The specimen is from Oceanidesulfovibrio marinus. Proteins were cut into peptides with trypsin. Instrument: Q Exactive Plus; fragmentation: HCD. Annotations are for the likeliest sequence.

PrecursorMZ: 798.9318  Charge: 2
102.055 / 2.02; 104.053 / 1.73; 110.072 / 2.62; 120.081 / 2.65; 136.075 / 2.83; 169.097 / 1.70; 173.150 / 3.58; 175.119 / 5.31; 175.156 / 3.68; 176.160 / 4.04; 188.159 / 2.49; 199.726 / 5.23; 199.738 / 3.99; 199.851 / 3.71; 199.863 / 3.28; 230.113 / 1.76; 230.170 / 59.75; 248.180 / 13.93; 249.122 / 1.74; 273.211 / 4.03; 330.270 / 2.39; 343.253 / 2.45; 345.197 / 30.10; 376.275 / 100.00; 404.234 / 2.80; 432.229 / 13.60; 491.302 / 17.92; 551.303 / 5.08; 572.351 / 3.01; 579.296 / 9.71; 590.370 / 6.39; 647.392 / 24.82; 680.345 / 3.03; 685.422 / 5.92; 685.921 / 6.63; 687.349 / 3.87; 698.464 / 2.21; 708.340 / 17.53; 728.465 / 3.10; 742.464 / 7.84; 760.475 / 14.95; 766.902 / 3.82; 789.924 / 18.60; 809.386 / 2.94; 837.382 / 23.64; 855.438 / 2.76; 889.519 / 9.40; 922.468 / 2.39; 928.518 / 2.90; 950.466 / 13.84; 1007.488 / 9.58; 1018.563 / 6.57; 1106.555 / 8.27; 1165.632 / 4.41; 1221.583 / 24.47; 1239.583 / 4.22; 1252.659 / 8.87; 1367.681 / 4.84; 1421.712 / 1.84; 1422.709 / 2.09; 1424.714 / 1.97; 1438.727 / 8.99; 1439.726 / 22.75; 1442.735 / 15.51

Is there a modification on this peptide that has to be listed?
Yes, this peptide carries a TMT 6/10/11-plex tag on the N-terminus and a TMT 6/10/11-plex tag on K10.

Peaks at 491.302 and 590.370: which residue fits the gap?
The difference is 99.068, which corresponds to valine (V), residue mass 99.068.

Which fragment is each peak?
m/z 376.275: y1
m/z 491.302: y2
m/z 590.370: y3
m/z 647.392: y4
m/z 760.475: y5
m/z 889.519: y6
m/z 1018.563: y7
m/z 1165.632: y8
m/z 1252.659: y9
m/z 345.197: b1
m/z 432.229: b2
m/z 579.296: b3
m/z 708.340: b4
m/z 837.382: b5
m/z 950.466: b6
m/z 1007.488: b7
m/z 1106.555: b8
m/z 1221.583: b9
m/z 742.464: y5-H2O
m/z 404.234: a2
m/z 551.303: a3
m/z 680.345: a4
m/z 809.386: a5
m/z 922.468: a6
m/z 789.924: precursor-H2O²⁺
m/z 102.055: E immonium
m/z 120.081: F immonium
m/z 230.170: tag ion

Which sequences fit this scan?
[TMT6plex]-DSFEELGVDK[TMT6plex]
Match probability: 99%

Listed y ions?
y1, y2, y3, y4, y5, y6, y7, y8 and y9.

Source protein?
Methyltransferase domain-containing protein (DQK91_11750, A0A6P1ZFQ4), residues 95 to 104; number of other genes with the same peptide: 1.

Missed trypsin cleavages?
It has none.

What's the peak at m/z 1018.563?
m/z 1018.563 is labelled y7, which refers to the last 7 residues (EELGVDK), charge 1+.